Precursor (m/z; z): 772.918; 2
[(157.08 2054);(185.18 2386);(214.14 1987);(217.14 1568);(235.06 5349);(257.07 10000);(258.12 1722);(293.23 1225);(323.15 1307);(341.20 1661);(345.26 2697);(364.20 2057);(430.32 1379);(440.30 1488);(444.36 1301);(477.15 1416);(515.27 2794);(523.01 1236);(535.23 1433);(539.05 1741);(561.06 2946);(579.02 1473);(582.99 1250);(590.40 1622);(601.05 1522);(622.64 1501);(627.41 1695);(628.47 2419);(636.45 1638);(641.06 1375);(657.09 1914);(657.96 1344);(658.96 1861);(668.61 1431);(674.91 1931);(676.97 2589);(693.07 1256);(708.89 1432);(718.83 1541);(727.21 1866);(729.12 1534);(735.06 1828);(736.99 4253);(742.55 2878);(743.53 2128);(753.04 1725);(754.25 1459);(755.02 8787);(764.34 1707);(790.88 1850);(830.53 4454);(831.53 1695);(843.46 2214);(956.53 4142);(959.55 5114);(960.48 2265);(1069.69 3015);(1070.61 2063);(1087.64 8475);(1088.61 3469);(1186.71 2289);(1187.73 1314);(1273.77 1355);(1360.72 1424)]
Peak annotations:
345.26: y3+
444.36: y4+
515.27: y5+
628.47: y6+
743.53: y7+
830.53: y8+
959.55: y9+
1087.64: y10+
1186.71: y11+
1273.77: y12+
1360.72: y13+
185.18: b2+
341.20: b4-H2O+
440.30: b5-H2O+
430.32: a5+
157.08: y1-H2O+ or a2+
831.53: y8+ iso1
960.48: y9+ iso1
1088.61: y10+ iso1
1187.73: y11+ iso1
Proposed peptides:
1. ALSSVQESDIAVVAR | 99%
Formula: C65H113N19O24
Intensity explained: 34%
Cleavages seen: 11 of 14
Observed mass: 1543.821 Da
Peptide ends: one end was not made by the enzyme
Order not fixed by the main ion series: A1-L2, V13-R15

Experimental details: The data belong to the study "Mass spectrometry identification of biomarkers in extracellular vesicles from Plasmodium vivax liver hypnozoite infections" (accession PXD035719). Plasma-derived extracellular vesicles from P. vivax-infected liver-chimeric FRG huHep mice were profiled by proteomics. Mice were uninfected, infected by mosquito bite or intravenous sporozoites, and some were treated with MMV048, tafenoquine or DMSO to enrich latent hypnozoites. The aim is to find parasite proteins in EVs as hypnozoite biomarkers. Digestion was done with trypsin. Data were collected with HCD fragmentation on Orbitrap Fusion Lumos. Expect fragment mass errors of up to 0.5 m/z.